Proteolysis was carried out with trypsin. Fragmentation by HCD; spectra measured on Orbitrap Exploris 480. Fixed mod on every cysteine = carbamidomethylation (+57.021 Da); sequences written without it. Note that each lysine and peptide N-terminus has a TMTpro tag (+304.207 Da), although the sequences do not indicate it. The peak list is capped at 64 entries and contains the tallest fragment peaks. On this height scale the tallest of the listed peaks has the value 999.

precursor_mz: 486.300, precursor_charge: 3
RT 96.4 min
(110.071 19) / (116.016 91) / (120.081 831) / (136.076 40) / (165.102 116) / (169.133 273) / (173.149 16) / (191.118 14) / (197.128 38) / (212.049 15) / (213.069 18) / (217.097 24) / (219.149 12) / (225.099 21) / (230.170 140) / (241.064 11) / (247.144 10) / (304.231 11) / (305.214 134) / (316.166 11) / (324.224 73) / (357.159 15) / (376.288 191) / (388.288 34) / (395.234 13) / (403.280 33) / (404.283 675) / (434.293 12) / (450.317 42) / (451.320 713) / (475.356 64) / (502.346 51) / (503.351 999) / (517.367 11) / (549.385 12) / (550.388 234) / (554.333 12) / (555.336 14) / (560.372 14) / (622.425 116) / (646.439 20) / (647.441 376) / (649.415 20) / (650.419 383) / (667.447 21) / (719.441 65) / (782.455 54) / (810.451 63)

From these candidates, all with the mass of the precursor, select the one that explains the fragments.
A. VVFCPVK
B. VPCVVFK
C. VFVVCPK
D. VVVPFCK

(A)
Matching b and y ions: 8 for A, 2 for B, 3 for C and 3 for D.

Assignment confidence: 0.99
What each peak is:
immonium F: 120.081
int PV-CO: 169.133
int PV: 197.128
int VF-CO: 219.149
int VF: 247.144
tag ion: 305.214
y3²⁺: 324.224
int CPV: 357.159
a1: 376.288
b1: 404.283
y1-NH3: 434.293
y1: 451.320
a2: 475.356
b2: 503.351
y2: 550.388
a3: 622.425
y3: 647.441
b3: 650.419
a4: 782.455
b4: 810.451